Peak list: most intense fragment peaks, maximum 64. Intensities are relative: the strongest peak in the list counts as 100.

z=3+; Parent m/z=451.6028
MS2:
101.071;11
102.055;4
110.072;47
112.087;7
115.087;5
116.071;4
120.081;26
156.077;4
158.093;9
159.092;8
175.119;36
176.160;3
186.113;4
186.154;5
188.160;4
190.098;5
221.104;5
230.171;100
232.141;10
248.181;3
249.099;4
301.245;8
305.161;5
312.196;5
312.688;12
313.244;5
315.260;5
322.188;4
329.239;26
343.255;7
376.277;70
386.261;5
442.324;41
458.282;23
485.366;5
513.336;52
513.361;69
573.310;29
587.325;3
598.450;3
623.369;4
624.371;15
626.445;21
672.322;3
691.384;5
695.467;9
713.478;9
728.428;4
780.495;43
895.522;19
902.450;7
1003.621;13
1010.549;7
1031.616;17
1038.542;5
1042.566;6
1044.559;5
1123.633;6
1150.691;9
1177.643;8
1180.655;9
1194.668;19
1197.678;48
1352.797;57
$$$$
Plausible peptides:
1. [TMT6plex]-LDDTK[TMT6plex]FR [fairly confident, 95%]
Error: +0.0 ppm | Intensity explained: 39% | Bonds covered: 5 of 6 | Protein match: Serine/arginine-rich splicing factor 9 (SRSF9, Q13242) | Protein positions: 165-171 | Protein's organism: Homo sapiens | Order not fixed by the main ion series: T4-K5
Assignments:
ion	m/z
y1+	175.119
y2+	322.188
y4+	780.495
y5+	895.522
y6+	1010.549
b1+	343.255
b2+	458.282
b3+	573.310
b5+	1031.616
y1-NH3+	158.093
y2-NH3+	305.161
a1+	315.260
a5+	1003.621
parent+	1352.797
imm. R-NH3	112.087
imm. F	120.081
intact tag	230.171

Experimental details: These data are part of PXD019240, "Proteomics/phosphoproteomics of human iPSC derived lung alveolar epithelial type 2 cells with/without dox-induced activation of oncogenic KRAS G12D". Taxonomy: Homo sapiens. Recorded for this sample: strain: iPSC line with NKX2-1 GFP and SFTPC tdTomato reporters; material: iPSC-derived alveolar epithelial type 2 cells; genotype: doxycycline-inducible KRAS G12D in AAVS1; extract: whole proteome; tmt mix: doxycycline vs vehicle. Enzyme used for proteolysis: trypsin. Spectra from Q Exactive HF-X. Multiply charged fragments may be listed at their singly charged m/z, since the data were charge-deconvoluted.